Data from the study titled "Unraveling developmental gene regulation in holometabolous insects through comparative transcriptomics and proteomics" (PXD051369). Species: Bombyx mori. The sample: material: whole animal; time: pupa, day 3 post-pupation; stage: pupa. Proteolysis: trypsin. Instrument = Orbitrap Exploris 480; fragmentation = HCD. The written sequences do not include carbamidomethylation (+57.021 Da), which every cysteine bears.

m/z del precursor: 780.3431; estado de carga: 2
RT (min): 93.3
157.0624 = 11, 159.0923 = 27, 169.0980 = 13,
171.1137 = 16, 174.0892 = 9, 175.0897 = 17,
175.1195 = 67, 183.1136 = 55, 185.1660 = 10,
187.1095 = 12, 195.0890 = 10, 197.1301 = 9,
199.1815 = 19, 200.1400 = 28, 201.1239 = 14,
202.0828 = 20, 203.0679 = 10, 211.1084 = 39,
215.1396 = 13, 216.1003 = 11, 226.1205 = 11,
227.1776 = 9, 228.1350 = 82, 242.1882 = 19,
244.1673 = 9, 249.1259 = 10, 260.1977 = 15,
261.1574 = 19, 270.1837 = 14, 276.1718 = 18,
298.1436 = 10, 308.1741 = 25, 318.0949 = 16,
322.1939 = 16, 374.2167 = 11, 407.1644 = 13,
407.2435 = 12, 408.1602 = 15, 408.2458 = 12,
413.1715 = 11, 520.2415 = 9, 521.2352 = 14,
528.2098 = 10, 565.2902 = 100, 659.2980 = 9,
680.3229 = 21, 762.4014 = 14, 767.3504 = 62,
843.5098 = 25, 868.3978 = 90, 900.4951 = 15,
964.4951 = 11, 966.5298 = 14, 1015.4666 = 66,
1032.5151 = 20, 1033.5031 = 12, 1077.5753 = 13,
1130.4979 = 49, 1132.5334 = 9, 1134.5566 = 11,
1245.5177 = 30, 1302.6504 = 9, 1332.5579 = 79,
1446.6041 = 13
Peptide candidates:
1. LNSDDFTSDGWFR (high, 99%)
Modifications: none | Molecular formula: C69H94N18O24 | Calculated mass: 1558.6688 Da | Share of listed intensity explained: 57% | Backbone bonds with an ion: 10 of 12 | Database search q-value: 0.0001 | Measured neutral mass: 1558.672 Da | Residues the ladder does not order: G10-F12
Marked peaks:
159.0923,immonium W
174.0892,int NS-CO
175.1195,y1+
200.1400,a2+
202.0828,int NS
203.0679,int SD
211.1084,b2-NH3+
228.1350,b2+
249.1259,int FT
298.1436,b3-NH3+
318.0949,int SDD
413.1715,b4-NH3+
565.2902,y4+
680.3229,y5+
767.3504,y6+
868.3978,y7+
1015.4666,y8+
1130.4979,y9+
1245.5177,y10+
1332.5579,y11+
1446.6041,y12+